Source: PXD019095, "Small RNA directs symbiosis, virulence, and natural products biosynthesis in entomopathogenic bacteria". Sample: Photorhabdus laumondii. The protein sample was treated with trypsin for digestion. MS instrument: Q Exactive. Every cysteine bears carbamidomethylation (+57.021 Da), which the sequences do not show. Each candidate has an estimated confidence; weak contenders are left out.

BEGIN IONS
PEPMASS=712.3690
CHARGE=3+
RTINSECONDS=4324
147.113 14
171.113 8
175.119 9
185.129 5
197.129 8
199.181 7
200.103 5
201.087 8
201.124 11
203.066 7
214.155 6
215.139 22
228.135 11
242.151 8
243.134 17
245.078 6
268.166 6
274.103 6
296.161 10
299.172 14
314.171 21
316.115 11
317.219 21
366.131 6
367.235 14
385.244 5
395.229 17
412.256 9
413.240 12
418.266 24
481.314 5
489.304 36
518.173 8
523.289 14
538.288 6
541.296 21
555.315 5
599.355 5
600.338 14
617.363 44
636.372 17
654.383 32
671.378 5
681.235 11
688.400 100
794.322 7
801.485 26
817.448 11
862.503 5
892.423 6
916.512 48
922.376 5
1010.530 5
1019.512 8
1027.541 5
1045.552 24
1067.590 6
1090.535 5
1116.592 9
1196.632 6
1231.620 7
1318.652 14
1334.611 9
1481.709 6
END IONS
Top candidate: ELAVQIYSDAEDLAQATGLK - 0.99
Modifications: none
Chemical formula: C93H151N23O34
Calculated mass: 2134.0794 Da
Precursor mass error: +2.7 ppm
Protein: ATP-dependent RNA helicase RhlB (rhlB, Q7MYL2)
Observed mass: 2134.085 Da
Peak labels:
- 147.11: y1+
- 171.11: internal-AV
- 185.13: internal-LA
- 200.10: internal-AQ
- 201.09: internal-AE
- 201.12: y4-NH3++
- 203.07: internal-SD
- 214.16: internal-QI-CO
- 215.14: a2+
- 228.14: internal-VQ
- 242.15: internal-QI
- 243.13: b2+
- 245.08: internal-ED
- 274.10: internal-SDA
- 296.16: b3-H2O+
- 299.17: internal-AVQ
- 314.17: b3+
- 316.12: internal-DAE
- 317.22: y3+
- 366.13: internal-YSD
- 385.24: a4+
- 395.23: b4-H2O+
- 412.26: internal-LAVQ
- 413.24: b4+
- 418.27: y4+
- 489.30: y5+
- 541.30: b5+
- 599.36: y6-H2O+
- 600.34: y6-NH3+
- 617.36: y6+
- 636.37: b6-H2O+
- 654.38: b6+
- 671.38: y7-NH3+
- 688.40: y7+
- 801.49: y8+
- 817.45: b7+
- 916.51: y9+
- 1019.51: b9+
- 1027.54: y10-H2O+
- 1045.55: y10+
- 1090.54: b10+
- 1116.59: y11+
- 1231.62: y12+
- 1318.65: y13+
- 1334.61: b12+
- 1481.71: y14+